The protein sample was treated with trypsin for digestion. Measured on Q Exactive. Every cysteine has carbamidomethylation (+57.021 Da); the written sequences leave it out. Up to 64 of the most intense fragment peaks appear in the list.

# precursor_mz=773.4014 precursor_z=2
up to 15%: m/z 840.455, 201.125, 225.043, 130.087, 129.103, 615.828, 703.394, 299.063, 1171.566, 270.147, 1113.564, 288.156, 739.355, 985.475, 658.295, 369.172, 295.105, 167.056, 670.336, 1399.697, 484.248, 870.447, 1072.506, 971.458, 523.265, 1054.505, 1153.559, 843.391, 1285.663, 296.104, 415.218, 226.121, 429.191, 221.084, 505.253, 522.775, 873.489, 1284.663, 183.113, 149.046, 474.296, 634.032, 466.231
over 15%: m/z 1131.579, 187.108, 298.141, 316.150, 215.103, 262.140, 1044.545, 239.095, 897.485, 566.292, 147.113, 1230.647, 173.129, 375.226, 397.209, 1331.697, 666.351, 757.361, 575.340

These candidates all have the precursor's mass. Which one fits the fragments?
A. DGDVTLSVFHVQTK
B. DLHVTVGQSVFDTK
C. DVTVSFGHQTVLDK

Option C. b and y ions with a match: 2 for A, 3 for B and 25 for C.

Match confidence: very high
Explained peaks: 147.113: y1 +K, 262.140: y2 +D, 375.226: y3 +L, 474.296: y4 +V, 575.340: y5 +T, 703.394: y6 +Q, 840.455: y7 +H, 897.485: y8 +G, 1044.545: y9 +F, 522.775: y9(2+), 1131.579: y10 +S, 566.292: y10(2+), 1230.647: y11 +V, 615.828: y11(2+), 1331.697: y12 +T, 666.351: y12(2+), 215.103: b2 +DV, 316.150: b3 +T, 415.218: b4 +V, 843.391: b8, 971.458: b9 +Q, 1072.506: b10 +T, 1171.566: b11 +V, 1284.663: b12 +L, 1399.697: b13 +D, 129.103: y1-18, 130.087: y1-17, 1113.564: y10-18, 298.141: b3-18, 397.209: b4-18, 484.248: b5-18, 1054.505: b10-18, 1153.559: b11-18, 187.108: a2, 288.156: a3, 173.129: int(VT-28), 183.113: int(VT-18), 201.125: int(VT), 429.191: int(SFGH), 1285.663: b12 isotope